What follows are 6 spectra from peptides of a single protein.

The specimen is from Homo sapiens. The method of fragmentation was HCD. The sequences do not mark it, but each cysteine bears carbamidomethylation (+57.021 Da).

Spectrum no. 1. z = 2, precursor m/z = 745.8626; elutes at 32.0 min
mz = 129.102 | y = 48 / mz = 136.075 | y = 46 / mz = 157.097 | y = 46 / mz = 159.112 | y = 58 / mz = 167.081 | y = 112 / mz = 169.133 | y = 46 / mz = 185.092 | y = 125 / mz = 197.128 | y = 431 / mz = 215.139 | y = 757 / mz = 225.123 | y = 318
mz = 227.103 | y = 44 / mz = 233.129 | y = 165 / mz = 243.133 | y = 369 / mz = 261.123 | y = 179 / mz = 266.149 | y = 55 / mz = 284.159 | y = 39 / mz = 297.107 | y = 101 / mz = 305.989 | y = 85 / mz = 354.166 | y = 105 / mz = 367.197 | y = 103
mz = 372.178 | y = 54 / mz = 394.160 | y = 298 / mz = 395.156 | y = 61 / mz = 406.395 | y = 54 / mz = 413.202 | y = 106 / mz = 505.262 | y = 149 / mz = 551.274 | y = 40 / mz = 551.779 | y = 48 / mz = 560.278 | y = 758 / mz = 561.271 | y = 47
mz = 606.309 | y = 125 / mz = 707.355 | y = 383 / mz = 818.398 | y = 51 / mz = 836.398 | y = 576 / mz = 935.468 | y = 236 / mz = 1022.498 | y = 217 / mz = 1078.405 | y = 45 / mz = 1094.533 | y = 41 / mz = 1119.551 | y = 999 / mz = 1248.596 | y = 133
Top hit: EIEPSVETTTQEK [high, 99%]
Fragment matches: 129.102 (y1-H2O), 157.097 (int PS-CO), 167.081 (int PS-H2O), 185.092 (int PS), 215.139 (a2), 225.123 (b2-H2O), 227.103 (int EP), 243.133 (b2), 266.149 (int PSV-H2O), 284.159 (int PSV), 354.166 (b3-H2O), 372.178 (b3), 413.202 (int EPSV), 505.262 (y4), 551.274 (y10-H2O++), 551.779 (y10-H2O++ isotope), 560.278 (y10++), 606.309 (y5), 707.355 (y6), 836.398 (y7), 935.468 (y8), 1022.498 (y9), 1119.551 (y10), 1248.596 (y11)

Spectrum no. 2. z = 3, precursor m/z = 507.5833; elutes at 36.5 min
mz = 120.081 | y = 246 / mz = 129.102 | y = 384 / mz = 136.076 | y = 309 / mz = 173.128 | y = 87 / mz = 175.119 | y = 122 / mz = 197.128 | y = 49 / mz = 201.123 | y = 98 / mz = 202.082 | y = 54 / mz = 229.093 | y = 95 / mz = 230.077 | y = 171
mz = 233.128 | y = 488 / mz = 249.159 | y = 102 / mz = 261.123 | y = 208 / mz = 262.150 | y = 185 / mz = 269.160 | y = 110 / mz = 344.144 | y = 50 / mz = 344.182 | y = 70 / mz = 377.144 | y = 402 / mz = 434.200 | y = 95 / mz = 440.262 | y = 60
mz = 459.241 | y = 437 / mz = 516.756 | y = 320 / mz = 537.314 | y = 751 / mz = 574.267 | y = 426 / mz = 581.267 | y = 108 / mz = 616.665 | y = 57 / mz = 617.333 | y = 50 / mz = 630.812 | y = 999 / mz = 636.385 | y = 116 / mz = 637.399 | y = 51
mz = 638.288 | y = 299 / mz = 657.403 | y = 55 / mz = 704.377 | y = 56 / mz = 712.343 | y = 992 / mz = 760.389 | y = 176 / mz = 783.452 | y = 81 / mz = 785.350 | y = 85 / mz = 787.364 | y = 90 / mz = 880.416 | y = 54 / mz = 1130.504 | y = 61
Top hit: PYIDDLSEEQRR [high, 99%]
Fragment matches: 136.076 (immonium Y), 173.128 (int LS-CO), 175.119 (y1), 201.123 (int LS), 233.128 (a2), 261.123 (b2), 344.144 (int IDD), 459.241 (y7++), 516.756 (y8++), 574.267 (y9++), 630.812 (y10++), 712.343 (y11++), 787.364 (y6-NH3), 1130.504 (y9-NH3)

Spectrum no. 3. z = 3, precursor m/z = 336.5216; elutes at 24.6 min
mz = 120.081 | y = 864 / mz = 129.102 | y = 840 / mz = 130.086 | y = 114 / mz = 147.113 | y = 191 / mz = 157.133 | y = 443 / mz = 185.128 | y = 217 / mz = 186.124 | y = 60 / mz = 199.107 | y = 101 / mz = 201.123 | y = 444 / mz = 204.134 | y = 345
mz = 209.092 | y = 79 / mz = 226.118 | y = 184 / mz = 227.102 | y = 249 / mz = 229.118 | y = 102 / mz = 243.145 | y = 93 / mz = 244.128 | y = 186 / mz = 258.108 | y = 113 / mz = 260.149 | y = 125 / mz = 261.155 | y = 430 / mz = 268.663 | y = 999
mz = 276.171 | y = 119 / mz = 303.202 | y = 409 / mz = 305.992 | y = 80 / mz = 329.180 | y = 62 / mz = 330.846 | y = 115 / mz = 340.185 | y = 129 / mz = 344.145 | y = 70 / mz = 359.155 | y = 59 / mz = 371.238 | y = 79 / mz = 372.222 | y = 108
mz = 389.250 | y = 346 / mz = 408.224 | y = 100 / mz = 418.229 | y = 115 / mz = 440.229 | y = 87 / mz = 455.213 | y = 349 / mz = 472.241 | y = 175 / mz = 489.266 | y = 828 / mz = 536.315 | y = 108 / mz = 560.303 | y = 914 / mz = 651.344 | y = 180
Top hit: KDLDFKNK [high, 99%]
Fragment matches: 120.081 (immonium F), 129.102 (y1-H2O), 130.086 (y1-NH3), 147.113 (y1), 201.123 (int DL-CO), 226.118 (b2-H2O), 227.102 (b2-NH3), 229.118 (int DL), 243.145 (y2-H2O), 244.128 (b2), 260.149 (y4-NH3++), 261.155 (y2), 268.663 (y4++), 276.171 (int FK), 330.846 (p-NH3+++), 340.185 (b3-NH3), 344.145 (int DLD), 371.238 (y3-H2O), 372.222 (y3-NH3), 389.250 (y3), 440.229 (y7++), 455.213 (b4-NH3), 472.241 (b4), 536.315 (y4), 651.344 (y5)

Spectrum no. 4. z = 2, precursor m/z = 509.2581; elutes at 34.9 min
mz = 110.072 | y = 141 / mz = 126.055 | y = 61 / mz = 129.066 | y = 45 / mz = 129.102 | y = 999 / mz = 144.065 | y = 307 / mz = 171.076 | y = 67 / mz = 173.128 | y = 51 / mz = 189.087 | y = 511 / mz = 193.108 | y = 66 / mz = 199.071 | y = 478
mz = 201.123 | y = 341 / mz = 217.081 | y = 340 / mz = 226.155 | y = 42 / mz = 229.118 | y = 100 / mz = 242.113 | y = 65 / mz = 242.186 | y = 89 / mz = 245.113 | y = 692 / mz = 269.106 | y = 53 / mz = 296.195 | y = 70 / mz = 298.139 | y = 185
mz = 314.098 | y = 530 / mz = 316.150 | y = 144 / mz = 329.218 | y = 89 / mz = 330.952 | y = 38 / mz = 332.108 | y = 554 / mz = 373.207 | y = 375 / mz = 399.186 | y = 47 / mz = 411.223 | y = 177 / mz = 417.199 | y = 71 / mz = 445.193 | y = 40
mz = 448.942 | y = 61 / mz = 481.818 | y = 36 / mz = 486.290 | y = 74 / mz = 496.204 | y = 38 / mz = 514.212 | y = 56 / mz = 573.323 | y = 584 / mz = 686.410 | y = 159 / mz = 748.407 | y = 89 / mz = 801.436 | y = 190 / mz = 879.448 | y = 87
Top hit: DTDISIKPE [high, 99%]
Fragment matches: 173.128 (int IS-CO), 189.087 (a2), 199.071 (b2-H2O), 201.123 (int IS), 217.081 (b2), 226.155 (int KP), 229.118 (int DI), 242.186 (int IK), 245.113 (y2), 298.139 (int DIS-H2O), 314.098 (b3-H2O), 316.150 (int DIS), 329.218 (int SIK), 332.108 (b3), 373.207 (y3), 417.199 (a4), 445.193 (b4), 486.290 (y4), 514.212 (b5-H2O), 573.323 (y5), 686.410 (y6), 801.436 (y7)

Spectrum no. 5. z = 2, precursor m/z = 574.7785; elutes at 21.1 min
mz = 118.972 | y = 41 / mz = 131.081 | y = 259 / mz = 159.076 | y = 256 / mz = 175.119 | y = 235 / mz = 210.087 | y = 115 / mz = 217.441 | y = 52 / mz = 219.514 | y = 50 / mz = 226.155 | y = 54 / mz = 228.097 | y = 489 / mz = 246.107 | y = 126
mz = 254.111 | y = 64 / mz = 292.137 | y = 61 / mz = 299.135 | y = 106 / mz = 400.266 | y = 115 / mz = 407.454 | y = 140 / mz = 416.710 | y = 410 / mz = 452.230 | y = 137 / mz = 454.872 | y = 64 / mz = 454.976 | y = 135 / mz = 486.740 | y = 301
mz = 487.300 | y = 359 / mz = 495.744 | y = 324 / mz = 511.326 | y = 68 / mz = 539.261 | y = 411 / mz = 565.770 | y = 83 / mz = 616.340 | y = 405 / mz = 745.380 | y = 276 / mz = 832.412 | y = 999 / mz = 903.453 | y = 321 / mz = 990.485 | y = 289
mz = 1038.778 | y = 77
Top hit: ASSASEESPKR [high, 99%]
Fragment matches: 131.081 (a2), 159.076 (b2), 175.119 (y1), 226.155 (int PK), 228.097 (b3-H2O), 246.107 (b3), 299.135 (b4-H2O), 400.266 (y3), 416.710 (y7++), 452.230 (y8++), 486.740 (y9-H2O++), 487.300 (y4), 495.744 (y9++), 539.261 (y10++), 565.770 (p-H2O++), 616.340 (y5), 745.380 (y6), 832.412 (y7), 903.453 (y8), 990.485 (y9)

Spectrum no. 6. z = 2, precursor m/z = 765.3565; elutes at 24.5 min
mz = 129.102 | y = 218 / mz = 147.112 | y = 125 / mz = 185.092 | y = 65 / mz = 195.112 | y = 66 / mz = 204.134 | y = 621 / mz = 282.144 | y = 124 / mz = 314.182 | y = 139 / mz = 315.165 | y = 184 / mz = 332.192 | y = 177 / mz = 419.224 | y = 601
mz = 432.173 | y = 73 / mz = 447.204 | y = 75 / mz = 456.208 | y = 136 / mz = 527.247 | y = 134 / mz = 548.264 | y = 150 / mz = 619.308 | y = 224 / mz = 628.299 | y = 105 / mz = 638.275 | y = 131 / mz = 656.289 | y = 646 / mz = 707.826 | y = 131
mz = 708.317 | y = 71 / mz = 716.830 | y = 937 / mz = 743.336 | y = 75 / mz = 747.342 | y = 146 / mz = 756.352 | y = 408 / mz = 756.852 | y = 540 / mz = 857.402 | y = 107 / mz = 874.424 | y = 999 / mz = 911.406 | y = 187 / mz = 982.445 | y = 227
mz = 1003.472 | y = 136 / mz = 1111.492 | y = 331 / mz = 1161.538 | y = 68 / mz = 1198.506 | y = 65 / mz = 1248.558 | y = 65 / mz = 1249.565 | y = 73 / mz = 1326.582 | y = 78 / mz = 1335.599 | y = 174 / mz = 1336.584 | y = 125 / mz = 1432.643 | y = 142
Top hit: PPSSGTEPSAAESQGK [high, 99%]
Fragment matches: 129.102 (y1-H2O), 147.112 (y1), 185.092 (int PS), 195.112 (b2), 204.134 (y2), 282.144 (b3), 314.182 (y3-H2O), 315.165 (y3-NH3), 332.192 (y3), 419.224 (y4), 456.208 (int PSAAE), 527.247 (b6), 548.264 (y5), 619.308 (y6), 638.275 (b7-H2O), 656.289 (b7), 707.826 (y15-H2O++), 708.317 (y15-NH3++), 716.830 (y15++), 756.352 (p-H2O++), 756.852 (p-NH3++), 857.402 (y9-NH3), 874.424 (y9), 911.406 (b10), 982.445 (b11), 1003.472 (y10), 1111.492 (b12), 1161.538 (y12), 1198.506 (b13), 1248.558 (y13), 1249.565 (y13 isotope), 1326.582 (b14), 1335.599 (y14), 1432.643 (y15)

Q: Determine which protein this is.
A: Reticulon-1 (RTN1, Q16799).

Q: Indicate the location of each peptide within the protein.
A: KDLDFKNK (218-225), DTDISIKPE (226-234), PYIDDLSEEQRR (262-273), EIEPSVETTTQEK (287-299), PPSSGTEPSAAESQGK (333-348), ASSASEESPKR (473-483).

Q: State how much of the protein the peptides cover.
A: Residue count: 69 covered of 776 total (9%).